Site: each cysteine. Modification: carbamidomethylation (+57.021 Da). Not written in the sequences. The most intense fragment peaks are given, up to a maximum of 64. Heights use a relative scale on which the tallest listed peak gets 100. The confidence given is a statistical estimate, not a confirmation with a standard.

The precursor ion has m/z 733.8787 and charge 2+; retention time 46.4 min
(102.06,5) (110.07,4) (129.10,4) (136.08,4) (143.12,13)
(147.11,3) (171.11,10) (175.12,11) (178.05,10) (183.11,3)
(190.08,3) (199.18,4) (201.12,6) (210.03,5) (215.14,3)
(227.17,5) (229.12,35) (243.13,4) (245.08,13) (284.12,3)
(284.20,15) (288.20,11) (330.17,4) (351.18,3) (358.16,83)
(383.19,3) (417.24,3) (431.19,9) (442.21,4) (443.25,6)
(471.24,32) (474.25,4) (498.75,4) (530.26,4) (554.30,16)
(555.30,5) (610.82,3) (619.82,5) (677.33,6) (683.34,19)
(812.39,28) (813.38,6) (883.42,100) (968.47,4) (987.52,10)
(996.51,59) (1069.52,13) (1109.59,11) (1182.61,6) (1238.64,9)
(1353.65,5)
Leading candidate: IDELIAEEHELR (prob. 99%)
PTMs: none
Intensity explained: 79%
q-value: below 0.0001
Protein's organism: Amycolatopsis mediterranei
Order not fixed by the main ion series: none
What each peak is: 102.06 imm E, 110.07 imm H, 175.12 y1, 199.18 internal-LI-CO, 201.12 a2, 215.14 internal-EL-CO, 227.17 internal-LI, 229.12 b2, 243.13 internal-EL, 245.08 internal-DE, 288.20 y2, 330.17 a3, 358.16 b3, 417.24 y3, 442.21 y7++, 443.25 a4, 471.24 b4, 498.75 y8++, 554.30 y4, 555.30 y9++, 610.82 y10-H2O++, 619.82 y10++, 677.33 y11++, 683.34 y5, 812.39 y6, 883.42 y7, 996.51 y8, 1109.59 y9, 1238.64 y10, 1353.65 y11

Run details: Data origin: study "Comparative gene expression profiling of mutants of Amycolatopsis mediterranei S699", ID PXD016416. This one is from Amycolatopsis mediterranei S699. Conditions of this sample: material: cells. The protein sample was treated with trypsin for digestion. The peptides were measured on Q Exactive.